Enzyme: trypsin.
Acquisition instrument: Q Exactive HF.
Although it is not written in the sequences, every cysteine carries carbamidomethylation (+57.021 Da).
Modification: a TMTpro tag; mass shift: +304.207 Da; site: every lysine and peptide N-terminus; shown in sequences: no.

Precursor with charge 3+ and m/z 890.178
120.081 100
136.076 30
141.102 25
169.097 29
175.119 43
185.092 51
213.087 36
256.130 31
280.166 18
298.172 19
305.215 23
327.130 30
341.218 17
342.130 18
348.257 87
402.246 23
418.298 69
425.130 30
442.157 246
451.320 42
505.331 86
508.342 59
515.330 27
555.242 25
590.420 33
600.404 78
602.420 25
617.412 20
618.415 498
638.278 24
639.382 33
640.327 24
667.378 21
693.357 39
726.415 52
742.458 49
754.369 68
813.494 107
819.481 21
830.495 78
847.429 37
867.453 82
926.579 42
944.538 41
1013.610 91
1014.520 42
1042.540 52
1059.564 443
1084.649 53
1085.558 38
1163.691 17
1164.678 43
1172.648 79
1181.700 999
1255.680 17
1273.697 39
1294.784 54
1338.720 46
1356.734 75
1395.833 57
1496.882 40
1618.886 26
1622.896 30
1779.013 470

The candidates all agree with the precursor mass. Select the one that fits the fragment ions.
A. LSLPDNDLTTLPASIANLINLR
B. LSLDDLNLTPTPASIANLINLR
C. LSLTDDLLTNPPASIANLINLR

The peptide is LSLPDNDLTTLPASIANLINLR (A). Matches (b and y ions) = 20 for A, 12 for B and 12 for C.

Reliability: 99%
Labelled peaks:
| m/z | ion |
|---|---|
| 175.119 | y1 |
| 402.246 | y3 |
| 515.330 | y4 |
| 742.458 | y6 |
| 813.494 | y7 |
| 926.579 | y8 |
| 1013.610 | y9 |
| 1084.649 | y10 |
| 1181.700 | y11 |
| 1294.784 | y12 |
| 1395.833 | y13 |
| 1496.882 | y14 |
| 418.298 | b1 |
| 505.331 | b2 |
| 618.415 | b3 |
| 830.495 | b5 |
| 944.538 | b6 |
| 1059.564 | b7 |
| 1172.648 | b8 |
| 1273.697 | b9 |
| 1163.691 | y11-18 |
| 1164.678 | y11-17 |
| 639.382 | y12-17^2 |
| 600.404 | b3-18 |
| 1042.540 | b7-17 |
| 1255.680 | b9-18 |
| 1356.734 | b10-18 |
| 590.420 | a3 |
| 141.102 | int(PA-28) |
| 169.097 | int(PA) |
| 185.092 | int(PD-28) |
| 213.087 | int(PD) |
| 256.130 | int(PAS) |
| 327.130 | int(PDN) |
| 341.218 | int(NLI) |
| 442.157 | int(PDND) |
| 555.242 | int(PDNDL) |
| 305.215 | cleaved tag |